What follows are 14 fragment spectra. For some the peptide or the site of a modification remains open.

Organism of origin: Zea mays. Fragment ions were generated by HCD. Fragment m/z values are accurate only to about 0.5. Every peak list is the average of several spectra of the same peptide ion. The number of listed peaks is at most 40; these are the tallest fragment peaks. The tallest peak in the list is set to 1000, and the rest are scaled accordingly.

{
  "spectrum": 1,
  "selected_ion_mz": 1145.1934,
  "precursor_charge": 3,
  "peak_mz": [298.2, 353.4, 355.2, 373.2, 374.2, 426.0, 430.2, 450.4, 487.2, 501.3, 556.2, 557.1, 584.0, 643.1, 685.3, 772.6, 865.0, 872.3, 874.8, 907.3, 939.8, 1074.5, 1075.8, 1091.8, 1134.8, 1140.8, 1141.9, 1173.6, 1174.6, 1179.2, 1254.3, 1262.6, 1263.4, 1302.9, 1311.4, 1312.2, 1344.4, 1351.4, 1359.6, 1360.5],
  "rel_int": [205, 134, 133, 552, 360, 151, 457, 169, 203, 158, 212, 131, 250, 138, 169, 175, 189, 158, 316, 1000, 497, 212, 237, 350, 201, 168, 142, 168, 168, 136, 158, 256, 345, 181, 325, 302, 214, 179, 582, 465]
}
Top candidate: ASDGGGSSPPPASSPYGRPSS[+79.9663]PLAVTNSSPSQPTR
Confidence: 55%
Other contenders: ASDGGGSSPPPASS[+79.9663]PYGRPSSPLAVTNSSPSQPTR (prob. 20%); ASDGGGSSPPPASSPYGRPS[+79.9663]SPLAVTNSSPSQPTR (prob. 10%)
The peaks do not settle the modification site.
Assigned peaks for the leading candidate:
907.3 b20++
1359.6 y26++
373.2 y3
430.2 y8++
1091.8 y20++
1311.4 y25++
874.8 y25+++
1262.6 y24++
1074.5 y10
487.2 y9++
1134.8 y22-H3PO4++
772.6 y7
685.3 y6
1173.6 y11
501.3 y4
355.2 y3-H2O

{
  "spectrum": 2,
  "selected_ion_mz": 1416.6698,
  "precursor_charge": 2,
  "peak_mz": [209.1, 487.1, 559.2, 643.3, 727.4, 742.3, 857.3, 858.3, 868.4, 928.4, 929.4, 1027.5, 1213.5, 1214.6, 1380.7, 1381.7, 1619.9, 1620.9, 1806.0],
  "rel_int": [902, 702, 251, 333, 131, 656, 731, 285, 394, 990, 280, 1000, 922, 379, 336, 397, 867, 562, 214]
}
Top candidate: AHYDALADAVADPAANVEGLAAEASEYK
Confidence: 90%
Cleavages seen: 10 of 27
Assigned peaks:
1027.5 b10
928.4 b9
1213.5 b12
209.1 b2
1619.9 y16
857.3 b8
487.1 b4
742.3 b7
1620.9 y16 M+1
1381.7 b14
868.4 y8
1214.6 b12 M+1
1380.7 y13
643.3 a6
858.3 b8 M+1
929.4 b9 M+1
1806.0 y18

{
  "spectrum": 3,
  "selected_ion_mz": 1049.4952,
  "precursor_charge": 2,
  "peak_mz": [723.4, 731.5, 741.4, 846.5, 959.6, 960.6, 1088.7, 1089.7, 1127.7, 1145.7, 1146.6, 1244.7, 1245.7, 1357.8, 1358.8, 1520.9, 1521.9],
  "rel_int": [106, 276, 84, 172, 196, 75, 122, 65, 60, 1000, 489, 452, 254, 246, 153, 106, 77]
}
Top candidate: AMMDEYLVGEIDASTIPSR
Confidence: 90%
Cleavages seen: 8 of 18
Assigned peaks:
1145.7 y11
1146.6 y11 M+1
1244.7 y12
731.5 y7
1245.7 y12 M+1
1357.8 y13
959.6 y9
846.5 y8
1358.8 y13 M+1
1088.7 y10
723.4 b6-H2O
1520.9 y14
741.4 b6
1521.9 y14 M+1
960.6 y9 M+1
1089.7 y10 M+1
1127.7 y11-H2O

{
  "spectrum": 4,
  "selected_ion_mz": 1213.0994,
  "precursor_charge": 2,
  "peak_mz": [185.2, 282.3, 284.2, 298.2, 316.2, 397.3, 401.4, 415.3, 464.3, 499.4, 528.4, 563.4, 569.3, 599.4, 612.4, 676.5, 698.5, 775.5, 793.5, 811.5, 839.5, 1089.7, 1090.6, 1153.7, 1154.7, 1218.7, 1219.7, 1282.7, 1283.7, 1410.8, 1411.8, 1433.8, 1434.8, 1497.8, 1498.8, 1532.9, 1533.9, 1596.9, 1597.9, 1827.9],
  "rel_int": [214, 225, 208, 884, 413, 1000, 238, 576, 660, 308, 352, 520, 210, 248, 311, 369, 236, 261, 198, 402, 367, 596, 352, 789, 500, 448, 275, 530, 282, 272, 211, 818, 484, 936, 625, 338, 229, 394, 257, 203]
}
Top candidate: DLSVIATEVSQEGQEYLVM[+15.9949]AAR
Confidence: 99%
Cleavages seen: 13 of 21
Assigned peaks:
397.3 b4-H2O
1497.8 y13
298.2 b3-H2O
1153.7 y10
464.3 y4
1498.8 y13 M+1
415.3 b4
1282.7 y11
563.4 y5
1154.7 y10 M+1
316.2 b3
811.5 b8-H2O
1596.9 y14
676.5 y6
839.5 y7
528.4 b5
1283.7 y11 M+1
1410.8 y12
1597.9 y14 M+1
599.4 b6
1411.8 y12 M+1

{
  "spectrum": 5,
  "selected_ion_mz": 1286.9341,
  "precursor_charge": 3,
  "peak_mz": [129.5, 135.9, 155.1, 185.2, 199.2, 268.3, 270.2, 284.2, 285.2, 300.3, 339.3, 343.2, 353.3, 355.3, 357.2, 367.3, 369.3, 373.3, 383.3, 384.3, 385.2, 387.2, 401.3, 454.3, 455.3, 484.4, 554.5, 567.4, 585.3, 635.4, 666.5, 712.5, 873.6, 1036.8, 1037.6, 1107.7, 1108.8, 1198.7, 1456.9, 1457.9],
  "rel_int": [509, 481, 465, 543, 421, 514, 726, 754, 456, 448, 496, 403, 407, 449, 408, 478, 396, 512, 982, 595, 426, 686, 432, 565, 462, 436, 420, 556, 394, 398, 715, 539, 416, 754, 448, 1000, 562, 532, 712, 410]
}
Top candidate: ALDPGLVYDAGEDDYVAFMC[+57.0215]SIGYEPNAIEVVTHK
Confidence: 90%
Cleavages seen: 10 of 34
Assigned peaks:
1107.7 y10
284.2 y2
666.5 b7
1456.9 y13
454.3 b5
1108.8 y10 M+1
567.4 b6
185.2 b2
712.5 y6
135.9 Imm-Y
300.3 b3
484.4 y4
554.5 y10++
1457.9 y13 M+1

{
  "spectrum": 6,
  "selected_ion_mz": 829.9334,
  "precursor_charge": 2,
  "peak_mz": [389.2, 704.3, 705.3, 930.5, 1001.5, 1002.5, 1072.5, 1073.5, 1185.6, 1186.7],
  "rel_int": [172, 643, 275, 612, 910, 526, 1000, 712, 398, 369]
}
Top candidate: ADSEALAALLADETLR
Confidence: 90%
Cleavages seen: 6 of 15
Assigned peaks:
1072.5 y10
1001.5 y9
1073.5 y10 M+1
704.3 y6
930.5 y8
1002.5 y9 M+1
1185.6 y11
1186.7 y11 M+1
705.3 y6 M+1
389.2 y3

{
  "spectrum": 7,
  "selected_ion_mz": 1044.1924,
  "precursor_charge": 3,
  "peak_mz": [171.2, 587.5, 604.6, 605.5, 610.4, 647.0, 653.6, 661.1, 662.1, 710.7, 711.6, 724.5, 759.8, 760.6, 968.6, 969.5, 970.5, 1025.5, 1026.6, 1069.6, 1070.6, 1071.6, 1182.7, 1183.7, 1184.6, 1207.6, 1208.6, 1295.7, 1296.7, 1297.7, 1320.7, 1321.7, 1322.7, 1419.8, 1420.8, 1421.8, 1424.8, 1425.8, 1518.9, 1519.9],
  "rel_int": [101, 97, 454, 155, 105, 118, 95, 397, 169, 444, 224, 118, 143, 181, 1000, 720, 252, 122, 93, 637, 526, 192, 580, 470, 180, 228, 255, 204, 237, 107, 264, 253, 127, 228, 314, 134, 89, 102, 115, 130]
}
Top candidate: DMLQVHPNSNALVVSTEIITPNFYQGSR
Confidence: 90%
Cleavages seen: 12 of 27
Assigned peaks:
968.6 y8
969.5 y8 M+1
1069.6 y9
1182.7 y10
1070.6 y9 M+1
1183.7 y10 M+1
604.6 b11++
710.7 b13++
661.1 b12++
1320.7 b12
1321.7 b12 M+1
1207.6 b11
1419.8 b13
1295.7 y11
759.8 b14++
1519.9 b14 M+1
724.5 b6
1518.9 b14
610.4 y5
587.5 b5
1424.8 y12

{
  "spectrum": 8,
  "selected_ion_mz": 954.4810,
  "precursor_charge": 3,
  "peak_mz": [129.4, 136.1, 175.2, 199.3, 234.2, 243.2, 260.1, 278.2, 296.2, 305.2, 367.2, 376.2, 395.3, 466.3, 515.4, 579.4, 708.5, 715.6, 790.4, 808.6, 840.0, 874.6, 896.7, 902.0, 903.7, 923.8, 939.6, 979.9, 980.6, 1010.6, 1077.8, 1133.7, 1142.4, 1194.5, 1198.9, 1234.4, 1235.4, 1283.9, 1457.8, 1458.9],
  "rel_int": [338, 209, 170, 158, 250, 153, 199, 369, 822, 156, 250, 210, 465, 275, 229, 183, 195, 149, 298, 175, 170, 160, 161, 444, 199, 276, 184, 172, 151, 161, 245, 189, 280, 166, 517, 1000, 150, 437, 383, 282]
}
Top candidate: ASHVALEC[+57.0215]ALQSHPNMVILGQ[+0.9840]EVAASK
Confidence: 50%
Other contenders: ASHVALEC[+57.0215]ALQSHPN[+0.9840]MVILGQEVAASK (prob. 45%)
The peaks do not settle the modification site.
Assigned peaks for the leading candidate:
1234.4 y23++
296.2 b3
1198.9 y22++
395.3 b4
902.0 y25+++
1283.9 y24++
1457.8 y14
278.2 b3-H2O
129.4 y1-H2O
790.4 y8
1458.9 y14 M+1
1142.4 y21++
923.8 b17++
466.3 b5
367.2 y7++ or a4
234.2 y2
1077.8 y20++
376.2 y4
903.7 y9
708.5 b7
939.6 b9
579.4 b6
808.6 b15++
979.9 b18++
1194.5 b22++
896.7 y17-H2O++
305.2 y3

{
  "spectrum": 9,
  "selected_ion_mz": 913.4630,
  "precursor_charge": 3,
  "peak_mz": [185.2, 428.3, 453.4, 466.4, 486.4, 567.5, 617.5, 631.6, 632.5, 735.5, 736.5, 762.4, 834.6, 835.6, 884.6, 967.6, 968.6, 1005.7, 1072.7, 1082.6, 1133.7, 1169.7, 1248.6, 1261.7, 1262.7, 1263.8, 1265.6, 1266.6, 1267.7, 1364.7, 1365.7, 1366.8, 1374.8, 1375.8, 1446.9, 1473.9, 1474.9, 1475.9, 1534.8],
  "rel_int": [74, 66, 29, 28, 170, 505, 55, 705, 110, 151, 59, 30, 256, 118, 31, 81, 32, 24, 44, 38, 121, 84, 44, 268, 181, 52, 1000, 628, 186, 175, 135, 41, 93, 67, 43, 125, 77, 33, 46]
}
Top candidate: ARHDLAAVLADAGIVPSDTDTYPVDR
Confidence: 90%
Cleavages seen: 8 of 25
Assigned peaks:
1265.6 y11
631.6 b13++
1266.6 y11 M+1
567.5 b11++
1261.7 b13
834.6 b8
1262.7 b13 M+1
1364.7 y12
486.4 y4
735.5 b7
1365.7 y12 M+1
1473.9 b15
1133.7 b11
835.6 b8 M+1
1374.8 b14
1474.9 b15 M+1
1375.8 b14 M+1
736.5 b7 M+1
1534.8 y14
1248.6 y11-NH3

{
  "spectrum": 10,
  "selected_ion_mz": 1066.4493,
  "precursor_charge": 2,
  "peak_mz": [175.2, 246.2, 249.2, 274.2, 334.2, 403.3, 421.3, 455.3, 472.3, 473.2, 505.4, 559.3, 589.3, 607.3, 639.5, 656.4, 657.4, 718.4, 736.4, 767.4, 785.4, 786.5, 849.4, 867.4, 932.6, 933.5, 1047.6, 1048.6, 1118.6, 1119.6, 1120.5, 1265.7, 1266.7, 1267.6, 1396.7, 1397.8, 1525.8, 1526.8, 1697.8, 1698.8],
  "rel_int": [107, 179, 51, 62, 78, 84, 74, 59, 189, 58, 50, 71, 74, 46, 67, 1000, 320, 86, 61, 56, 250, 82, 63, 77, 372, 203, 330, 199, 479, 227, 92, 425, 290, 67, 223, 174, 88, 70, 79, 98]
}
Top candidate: ADFTGDEMFADFEPSPEAR
Confidence: 99%
Cleavages seen: 14 of 18
Assigned peaks:
656.4 y6
1118.6 y10
1265.7 y11
932.6 y8
1047.6 y9
657.4 y6 M+1
1266.7 y11 M+1
785.4 y7
1119.6 y10 M+1
1396.7 y12
933.5 y8 M+1
1048.6 y9 M+1
472.3 y4
246.2 y2
1397.8 y12 M+1
175.2 y1
1698.8 y15 M+1
1525.8 y13
718.4 b7-H2O
786.5 y7 M+1
1697.8 y15
334.2 b3
867.4 b8
589.3 b6-H2O
559.3 y5
1526.8 y13 M+1
639.5 y6-NH3
849.4 b8-H2O
736.4 b7
455.3 y4-NH3
473.2 y4 M+1
767.4 y7-H2O
607.3 b6

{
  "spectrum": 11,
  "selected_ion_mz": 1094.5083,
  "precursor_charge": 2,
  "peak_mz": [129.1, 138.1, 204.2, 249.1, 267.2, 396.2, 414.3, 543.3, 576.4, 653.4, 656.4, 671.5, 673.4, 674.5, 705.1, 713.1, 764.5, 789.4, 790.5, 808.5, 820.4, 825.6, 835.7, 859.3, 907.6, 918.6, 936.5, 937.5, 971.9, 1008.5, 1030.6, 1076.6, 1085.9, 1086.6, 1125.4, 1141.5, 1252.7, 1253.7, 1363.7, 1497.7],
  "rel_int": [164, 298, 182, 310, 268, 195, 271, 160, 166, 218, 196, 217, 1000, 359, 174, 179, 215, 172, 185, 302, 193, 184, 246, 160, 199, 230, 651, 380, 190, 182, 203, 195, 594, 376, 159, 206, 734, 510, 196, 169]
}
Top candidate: EHFEQHQPFTSFPSNEVK
Confidence: 99%
Cleavages seen: 11 of 17
Assigned peaks:
673.4 y6
1252.7 y11
936.5 b7
1085.9 p-H2O++
1253.7 y11 M+1
937.5 b7 M+1
674.5 y6 M+1
249.1 b2-H2O
808.5 b6
414.3 b3
267.2 b2
653.4 b5-H2O
671.5 b5
907.6 y8
656.4 y6-NH3
1363.7 y12-NH3
396.2 b3-H2O
820.4 y7
790.5 b6-H2O
1008.5 y9
1497.7 b12-H2O
576.4 y5
543.3 b4

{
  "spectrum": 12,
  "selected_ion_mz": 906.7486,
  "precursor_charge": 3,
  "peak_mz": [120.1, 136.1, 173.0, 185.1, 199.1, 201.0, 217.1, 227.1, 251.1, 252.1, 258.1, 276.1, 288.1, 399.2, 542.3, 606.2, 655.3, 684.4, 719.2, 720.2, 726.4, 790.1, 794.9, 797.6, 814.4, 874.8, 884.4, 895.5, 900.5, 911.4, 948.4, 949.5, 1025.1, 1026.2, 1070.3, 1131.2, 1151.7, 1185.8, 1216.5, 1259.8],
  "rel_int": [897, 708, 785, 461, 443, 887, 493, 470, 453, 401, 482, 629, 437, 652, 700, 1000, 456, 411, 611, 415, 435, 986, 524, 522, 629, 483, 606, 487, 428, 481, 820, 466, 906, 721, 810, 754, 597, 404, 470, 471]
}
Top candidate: AESEYDSFGTGHSSTTISAALGM[+15.9949]AVGR
Confidence: 90%
Cleavages seen: 7 of 26
Assigned peaks:
606.2 y6
120.1 Imm-F
201.0 b2
948.4 y10
1070.3 y22++
173.0 a2
136.1 Imm-Y
719.2 y7 or y15++
1151.7 y23++
895.5 y19++
1259.8 y25++
1216.5 y24++
949.5 y10 M+1
288.1 b3

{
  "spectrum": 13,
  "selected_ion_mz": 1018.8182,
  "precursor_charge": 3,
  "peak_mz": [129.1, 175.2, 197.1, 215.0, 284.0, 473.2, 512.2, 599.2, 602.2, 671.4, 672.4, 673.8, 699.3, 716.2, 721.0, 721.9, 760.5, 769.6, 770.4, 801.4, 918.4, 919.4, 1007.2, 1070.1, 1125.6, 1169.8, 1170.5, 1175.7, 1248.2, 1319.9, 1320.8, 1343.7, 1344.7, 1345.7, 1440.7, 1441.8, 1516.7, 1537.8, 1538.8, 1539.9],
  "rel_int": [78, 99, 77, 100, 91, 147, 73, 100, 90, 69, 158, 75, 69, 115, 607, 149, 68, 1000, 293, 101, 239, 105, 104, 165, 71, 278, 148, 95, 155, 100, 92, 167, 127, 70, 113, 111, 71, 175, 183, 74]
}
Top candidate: [+42.0106]-ATSNGSGVAQ[+0.9840]GEEGKTPPPAGSIGGYESLHR
Confidence: 90%
Cleavages seen: 12 of 30
Assigned peaks:
769.6 y15++
721.0 y14++
918.4 y8
1538.8 y15 M+1
1537.8 y15
1343.7 y13
1070.1 y21++
672.4 y13++
1248.2 y25++
473.2 b5
1344.7 y13 M+1
716.2 b8
1440.7 y14
1441.8 y14 M+1
919.4 y8 M+1
599.2 b7-H2O
215.0 b2
175.2 y1
1175.7 y11
284.0 b3-H2O
197.1 b2-H2O
512.2 y4
1125.6 y22-H2O++
699.3 b8-NH3
760.5 y15-H2O++

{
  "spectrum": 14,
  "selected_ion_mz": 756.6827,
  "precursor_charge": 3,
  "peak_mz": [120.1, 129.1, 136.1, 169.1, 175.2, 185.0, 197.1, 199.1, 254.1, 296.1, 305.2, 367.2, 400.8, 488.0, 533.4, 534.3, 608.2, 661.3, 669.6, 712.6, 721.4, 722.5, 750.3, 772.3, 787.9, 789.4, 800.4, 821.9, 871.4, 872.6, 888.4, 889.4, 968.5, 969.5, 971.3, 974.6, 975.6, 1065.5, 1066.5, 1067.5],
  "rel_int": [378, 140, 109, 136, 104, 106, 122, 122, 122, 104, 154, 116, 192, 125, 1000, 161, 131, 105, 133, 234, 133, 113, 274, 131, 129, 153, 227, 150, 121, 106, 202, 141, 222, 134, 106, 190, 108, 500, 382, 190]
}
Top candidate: DPTAQTEIDN[+0.9840]FM[+15.9949]VQQLDGTK
Confidence: 70%
Other contenders: DPTAQ[+0.9840]TEIDNFM[+15.9949]VQQLDGTK (prob. 15%)
The peaks do not settle the modification site.
Assigned peaks for the leading candidate:
533.4 y5
120.1 Imm-F
888.4 y8
534.3 y5 M+1
305.2 y3
789.4 y7
889.4 y8 M+1
129.1 y1-H2O
608.2 b11-H2O++
772.3 y7-NH3
871.4 y8-NH3
367.2 b4-H2O
185.0 a2
971.3 b9
661.3 y6
296.1 b3-H2O